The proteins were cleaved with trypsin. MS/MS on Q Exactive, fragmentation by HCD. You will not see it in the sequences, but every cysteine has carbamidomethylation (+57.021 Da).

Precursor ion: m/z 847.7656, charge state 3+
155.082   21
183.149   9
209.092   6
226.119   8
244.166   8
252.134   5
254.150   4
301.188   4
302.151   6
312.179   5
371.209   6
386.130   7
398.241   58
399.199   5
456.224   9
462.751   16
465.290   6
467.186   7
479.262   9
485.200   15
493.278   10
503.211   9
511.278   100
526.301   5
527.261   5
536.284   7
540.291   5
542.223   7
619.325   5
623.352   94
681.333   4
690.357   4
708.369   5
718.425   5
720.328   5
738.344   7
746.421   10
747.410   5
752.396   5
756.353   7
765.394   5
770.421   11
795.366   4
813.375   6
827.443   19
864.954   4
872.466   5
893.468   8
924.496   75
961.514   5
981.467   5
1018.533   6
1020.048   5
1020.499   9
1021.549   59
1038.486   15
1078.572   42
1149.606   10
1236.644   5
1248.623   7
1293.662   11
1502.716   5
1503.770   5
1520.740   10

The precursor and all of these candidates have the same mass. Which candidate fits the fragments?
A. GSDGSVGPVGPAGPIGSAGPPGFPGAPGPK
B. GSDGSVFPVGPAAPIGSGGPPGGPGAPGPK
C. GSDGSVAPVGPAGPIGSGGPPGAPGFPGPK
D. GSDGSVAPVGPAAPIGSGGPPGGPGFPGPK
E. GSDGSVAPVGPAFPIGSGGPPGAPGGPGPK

A, sequence GSDGSVGPVGPAGPIGSAGPPGFPGAPGPK. Matched ions (b and y): 27 for A, 8 for B, 13 for C, 5 for D and 5 for E.

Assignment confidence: 0.99
Peak annotations:
244.166: y2
301.188: y3
398.241: y4
526.301: y6
623.352: y7
312.179: y7 2+
770.421: y8
827.443: y9
924.496: y10
462.751: y10 2+
1021.549: y11
511.278: y11 2+
1078.572: y12
1149.606: y13
1236.644: y14
1293.662: y15
752.396: y17 2+
864.954: y20 2+
893.468: y21 2+
1020.048: y24 2+
503.211: b6
756.353: b9
813.375: b10
981.467: b12
1038.486: b13
1248.623: b15
1520.740: b19
386.130: b5-H2O
485.200: b6-H2O
542.223: b7-H2O
738.344: b9-H2O
795.366: b10-H2O
1502.716: b19-H2O
155.082: int(GP)
226.119: int(GPA)
252.134: int(GPP)
254.150: int(VGP)
302.151: int(PGF)
456.224: int(PGFPG)
479.262: int(PVGPAG)
493.278: int(PAGPIG)
527.261: int(PGFPGA)